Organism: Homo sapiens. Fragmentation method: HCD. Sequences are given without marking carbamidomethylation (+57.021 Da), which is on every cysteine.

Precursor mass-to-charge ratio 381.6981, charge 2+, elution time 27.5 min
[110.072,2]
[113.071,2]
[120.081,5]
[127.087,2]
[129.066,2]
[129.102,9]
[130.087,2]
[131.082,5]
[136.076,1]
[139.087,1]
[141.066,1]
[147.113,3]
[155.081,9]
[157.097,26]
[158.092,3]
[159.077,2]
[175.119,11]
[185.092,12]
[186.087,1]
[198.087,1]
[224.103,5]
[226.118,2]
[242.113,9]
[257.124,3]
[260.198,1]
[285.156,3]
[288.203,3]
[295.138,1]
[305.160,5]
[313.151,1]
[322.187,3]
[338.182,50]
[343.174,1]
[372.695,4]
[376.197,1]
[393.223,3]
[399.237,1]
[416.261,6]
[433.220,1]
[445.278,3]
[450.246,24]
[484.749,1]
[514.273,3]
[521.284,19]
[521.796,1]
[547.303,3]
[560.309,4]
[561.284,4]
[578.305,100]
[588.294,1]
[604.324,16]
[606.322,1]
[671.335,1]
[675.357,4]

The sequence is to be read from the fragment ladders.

The precursor at m/z 381.6981 with charge 2+ has a neutral mass of 761.382 Da.

y ions, from the C-terminus, starting at water plus a proton (19.018):
y1 175.119: +156.101 = R
y2 322.187: +147.068 = F
y3 393.223: +71.036 = A
y4 450.246: +57.023 = G
y5 521.284: +71.038 = A
y6 578.305: +57.021 = G
y7 675.357: +97.052 = P
End of the y ladder to MH+: 87.03 = S

b ladder from the N-terminus, baseline proton = 1.007:
b2 185.092: +184.085 = a gap consistent with P + S
b3 242.113: +57.021 = G
b4 313.151: +71.038 = A

For the matched peptide, SPGAGAFR, the calculated mass is 761.382 Da.

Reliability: 0.99
Peak annotations: 175.119 y1, 322.187 y2, 393.223 y3, 450.246 y4, 521.284 y5, 578.305 y6, 675.357 y7, 338.182 y7^2, 185.092 b2, 242.113 b3, 313.151 b4, 158.092 y1-NH3, 305.160 y2-NH3, 376.197 y3-NH3, 433.220 y4-NH3, 561.284 y6-NH3, 224.103 b3-H2O, 295.138 b4-H2O, 157.097 a2, 285.156 a4, 372.695 precursor-H2O^2, 127.087 int. PG-CO, 129.066 int. GA, 155.081 int. PG, 186.087 int. GAG, 226.118 int. PGA, 257.124 int. GAGA, 120.081 Imm-F